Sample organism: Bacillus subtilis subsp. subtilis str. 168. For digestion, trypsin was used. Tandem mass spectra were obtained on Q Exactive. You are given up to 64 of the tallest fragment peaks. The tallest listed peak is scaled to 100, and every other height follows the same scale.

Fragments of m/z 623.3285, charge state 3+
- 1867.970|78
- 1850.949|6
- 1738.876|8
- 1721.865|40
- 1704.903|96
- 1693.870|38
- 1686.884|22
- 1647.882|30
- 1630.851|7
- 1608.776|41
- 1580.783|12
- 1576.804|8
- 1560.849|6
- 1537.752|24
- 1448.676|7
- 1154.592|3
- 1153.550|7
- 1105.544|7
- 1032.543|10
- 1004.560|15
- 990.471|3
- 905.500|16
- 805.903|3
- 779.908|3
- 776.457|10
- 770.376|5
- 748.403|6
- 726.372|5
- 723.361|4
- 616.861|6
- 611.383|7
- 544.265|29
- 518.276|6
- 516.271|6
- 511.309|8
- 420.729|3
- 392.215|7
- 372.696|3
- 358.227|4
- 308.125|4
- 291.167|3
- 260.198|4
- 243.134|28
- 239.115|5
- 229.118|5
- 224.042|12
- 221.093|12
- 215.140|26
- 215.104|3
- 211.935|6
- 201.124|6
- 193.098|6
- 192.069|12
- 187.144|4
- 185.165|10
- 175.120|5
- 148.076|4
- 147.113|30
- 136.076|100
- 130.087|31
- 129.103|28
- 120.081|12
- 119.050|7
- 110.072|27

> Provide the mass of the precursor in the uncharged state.
1866.964 Da, i.e. (m/z − 1.00728) × 3.

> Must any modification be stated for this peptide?
No, there is none to report.

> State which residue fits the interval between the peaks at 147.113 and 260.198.
gap=113.085; residue=leucine or isoleucine (L/I); residue mass=113.084

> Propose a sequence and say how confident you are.
YGSNVDRVFDRVEALK (confidence 99%)

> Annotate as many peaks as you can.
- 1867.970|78 [parent]
- 1850.949|6 [?]
- 1738.876|8 [?]
- 1721.865|40 [b15]
- 1704.903|96 [y15]
- 1693.870|38 [a15]
- 1686.884|22 [y15-H2O]
- 1647.882|30 [y14]
- 1630.851|7 [y14-NH3]
- 1608.776|41 [b14]
- 1580.783|12 [a14]
- 1576.804|8 [?]
- 1560.849|6 [y13]
- 1537.752|24 [b13]
- 1448.676|7 [?]
- 1154.592|3 [?]
- 1153.550|7 [?]
- 1105.544|7 [?]
- 1032.543|10 [?]
- 1004.560|15 [?]
- 990.471|3 [?]
- 905.500|16 [?]
- 805.903|3 [?]
- 779.908|3 [?]
- 776.457|10 [?]
- 770.376|5 [?]
- 748.403|6 [?]
- 726.372|5 [?]
- 723.361|4 [?]
- 616.861|6 [y10²⁺]
- 611.383|7 [?]
- 544.265|29 [?]
- 518.276|6 [DRVF internal]
- 516.271|6 [?]
- 511.309|8 [?]
- 420.729|3 [?]
- 392.215|7 [?]
- 372.696|3 [?]
- 358.227|4 [y6²⁺]
- 308.125|4 [b3]
- 291.167|3 [?]
- 260.198|4 [y2]
- 243.134|28 [?]
- 239.115|5 [?]
- 229.118|5 [VE internal]
- 224.042|12 [?]
- 221.093|12 [b2]
- 215.140|26 [?]
- 215.104|3 [VD internal]
- 211.935|6 [?]
- 201.124|6 [VE-CO internal]
- 193.098|6 [a2]
- 192.069|12 [?]
- 187.144|4 [?]
- 185.165|10 [?]
- 175.120|5 [?]
- 148.076|4 [?]
- 147.113|30 [y1]
- 136.076|100 [imm Y]
- 130.087|31 [y1-NH3]
- 129.103|28 [y1-H2O]
- 120.081|12 [imm F]
- 119.050|7 [?]
- 110.072|27 [?]